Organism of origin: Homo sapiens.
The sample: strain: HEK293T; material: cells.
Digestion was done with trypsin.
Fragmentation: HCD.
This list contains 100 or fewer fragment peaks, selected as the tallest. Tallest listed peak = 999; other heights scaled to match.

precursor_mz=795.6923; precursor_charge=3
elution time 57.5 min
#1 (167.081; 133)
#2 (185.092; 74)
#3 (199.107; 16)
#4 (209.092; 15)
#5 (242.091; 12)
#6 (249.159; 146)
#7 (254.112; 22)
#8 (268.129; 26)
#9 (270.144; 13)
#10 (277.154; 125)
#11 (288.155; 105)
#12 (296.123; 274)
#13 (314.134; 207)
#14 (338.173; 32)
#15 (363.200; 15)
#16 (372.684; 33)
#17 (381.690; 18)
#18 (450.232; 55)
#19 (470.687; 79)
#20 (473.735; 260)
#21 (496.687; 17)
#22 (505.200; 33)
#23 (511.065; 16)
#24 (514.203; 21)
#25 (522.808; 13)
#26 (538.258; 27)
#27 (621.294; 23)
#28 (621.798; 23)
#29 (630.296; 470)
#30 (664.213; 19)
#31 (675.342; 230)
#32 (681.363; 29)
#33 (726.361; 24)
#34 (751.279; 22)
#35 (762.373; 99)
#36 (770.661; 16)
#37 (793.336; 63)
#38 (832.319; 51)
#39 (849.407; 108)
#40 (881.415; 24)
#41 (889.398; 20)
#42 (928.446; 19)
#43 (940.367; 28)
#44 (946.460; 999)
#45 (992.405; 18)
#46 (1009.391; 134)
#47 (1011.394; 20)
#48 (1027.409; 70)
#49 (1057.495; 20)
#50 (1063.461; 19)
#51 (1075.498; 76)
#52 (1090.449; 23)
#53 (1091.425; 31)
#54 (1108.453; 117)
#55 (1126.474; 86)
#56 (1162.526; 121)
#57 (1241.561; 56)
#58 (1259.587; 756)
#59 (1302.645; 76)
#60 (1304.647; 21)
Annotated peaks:
ion	m/z
internal-PS-18	167.081
internal-PS	185.092
a2	249.159
b2	277.154
internal-PSE-18	296.123
internal-PSE	314.134
y6^2	338.173
y3	363.200
y7-18^2	372.684
y7^2	381.690
y4	450.232
y9^2	473.735
y10^2	538.258
y12-18^2	621.294
y12-18^2 M+1	621.798
y12^2	630.296
y6	675.342
y7	762.373
b7	793.336
y8	849.407
y9-18	928.446
b8	940.367
y9	946.460
b9-18	1009.391
b9	1027.409
y10-18	1057.495
y10	1075.498
b10-18	1108.453
b10	1126.474
y11	1162.526
y12-18	1241.561
y12	1259.587
Leading candidate: YLAEDSNM[+15.9949]SVPSEPSSPQSSTR - very strong, 99%
Error: +4.7 ppm | Backbone bonds with an ion: 13 of 21 | Measured neutral mass: 2384.055 Da